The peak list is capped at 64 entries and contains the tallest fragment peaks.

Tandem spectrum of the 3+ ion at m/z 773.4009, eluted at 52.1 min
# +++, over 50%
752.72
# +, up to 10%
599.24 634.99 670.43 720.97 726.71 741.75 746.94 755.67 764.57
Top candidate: none found

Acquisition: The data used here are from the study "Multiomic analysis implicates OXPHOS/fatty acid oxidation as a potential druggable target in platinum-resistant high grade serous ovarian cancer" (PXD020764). The sample derives from Homo sapiens. Recorded for this sample: material: cells; health: high grade serous ovarian cancer; extract: acetyl-lysine peptide enrichment (acetylome); multiplexed conditions: cell line pairs (platinum-sensitive and resistant), carboplatin 8 h, 24 h or vehicle, plus bridge channel. Protease used: trypsin. Instrument used: Orbitrap Fusion. Fragmentation used: CID. Fragment m/z values are accurate only to about 0.5.